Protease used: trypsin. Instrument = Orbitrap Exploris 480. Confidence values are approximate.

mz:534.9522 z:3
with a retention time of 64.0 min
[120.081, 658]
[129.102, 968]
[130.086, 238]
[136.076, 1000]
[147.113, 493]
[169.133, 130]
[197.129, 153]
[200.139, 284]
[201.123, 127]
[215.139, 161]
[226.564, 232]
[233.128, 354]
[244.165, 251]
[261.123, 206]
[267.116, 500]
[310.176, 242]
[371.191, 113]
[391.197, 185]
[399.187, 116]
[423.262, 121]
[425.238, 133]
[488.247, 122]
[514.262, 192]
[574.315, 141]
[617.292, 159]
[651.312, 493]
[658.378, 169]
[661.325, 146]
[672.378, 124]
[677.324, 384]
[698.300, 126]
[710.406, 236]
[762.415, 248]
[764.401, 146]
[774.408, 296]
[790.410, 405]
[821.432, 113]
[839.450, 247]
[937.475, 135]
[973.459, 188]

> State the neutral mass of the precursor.
Result 1601.835 Da; calc: (m/z − 1.00728) × 3.

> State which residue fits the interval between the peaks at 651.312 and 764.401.
That is a gap of 113.089, so it matches leucine or isoleucine (L/I) (residue mass 113.084).

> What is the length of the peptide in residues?
13 residues long.

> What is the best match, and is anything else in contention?
  KFDPYIESSIIYK (0.99)

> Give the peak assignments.
147.11,y1 +K
310.18,y2 +Y
423.26,y3 +I
710.41,y6 +SSI
839.45,y7 +E
391.20,b3 +KFD
488.25,b4 +P
651.31,b5 +Y
764.40,b6 +I
129.10,y1-H2O
130.09,y1-NH3
821.43,y7-H2O
201.12,SI internal
233.13,PY-CO internal
261.12,PY internal
120.08,Imm-F
136.08,Imm-Y

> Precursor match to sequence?
That is an error of +0.4 ppm, since the calculated m/z is 534.9520.

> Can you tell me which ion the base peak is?
The peak at m/z 136.076 is Imm-Y: the immonium ion of tyrosine.